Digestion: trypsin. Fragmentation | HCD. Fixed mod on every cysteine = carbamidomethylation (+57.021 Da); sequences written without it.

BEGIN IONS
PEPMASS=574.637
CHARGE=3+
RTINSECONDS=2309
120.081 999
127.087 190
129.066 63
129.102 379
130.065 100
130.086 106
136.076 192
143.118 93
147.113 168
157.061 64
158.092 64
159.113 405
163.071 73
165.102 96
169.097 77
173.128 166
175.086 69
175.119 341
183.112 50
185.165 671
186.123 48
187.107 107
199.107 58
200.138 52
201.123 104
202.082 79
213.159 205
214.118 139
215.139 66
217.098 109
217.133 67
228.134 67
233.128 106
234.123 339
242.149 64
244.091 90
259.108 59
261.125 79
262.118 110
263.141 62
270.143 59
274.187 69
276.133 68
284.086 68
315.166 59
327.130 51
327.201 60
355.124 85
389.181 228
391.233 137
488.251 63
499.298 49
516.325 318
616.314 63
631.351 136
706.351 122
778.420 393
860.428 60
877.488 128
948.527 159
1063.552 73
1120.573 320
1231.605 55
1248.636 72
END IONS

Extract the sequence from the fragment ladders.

The precursor appears at m/z 574.637 with charge 3+; its neutral mass is 1720.889 Da.

y series | from C-terminus | start H2O + H+ (19.018):
y1 175.119: +156.101 = R
y2 274.187: +99.068 = V
y4 516.325: +242.138 = possibly E + L/I, or K + N
y5 631.351: +115.026 = D
y6 778.420: +147.069 = F
y7 877.488: +99.068 = V
y8 948.527: +71.039 = A
y9 1063.552: +115.025 = D
y10 1120.573: +57.021 = G
y11 1248.636: +128.063 = Q
MH+ exceeds the last y ion by 473.26, corresponding to unidentified residues

Reading the b ions from the N-terminus, with a proton (1.007) as the start:
b2 213.159: +212.152 = possibly L/I + V
b3 327.201: +114.042 = N

From b 327.201, y 1248.636 and the neutral mass: 147.07 = F

Reading, N- to C-terminus: [gap 212.152]NFQGDAVFD[gap 242.138]VR (unresolved stretches are given as masses).

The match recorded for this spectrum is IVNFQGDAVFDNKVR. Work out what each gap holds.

IV accounts for the 212.152 gap (calc. 212.152).
NK accounts for the 242.138 gap (calc. 242.138).
Peptide mass: 1720.890 Da (calculated).

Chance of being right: 0.99
Peak assignments: imm. F 120.081, y1-NH3 158.092, y1 175.119, a2 185.165, VN-CO internal 186.123, b2 213.159, VN internal 214.118, NF-CO internal 234.123, GDA internal 244.091, NF internal 262.118, y2 274.187, FQ internal 276.133, b3 327.201, y4-NH3 499.298, y4 516.325, y5 631.351, y6 778.420, y7 877.488, y8 948.527, y9 1063.552, y10 1120.573, y11-NH3 1231.605, y11 1248.636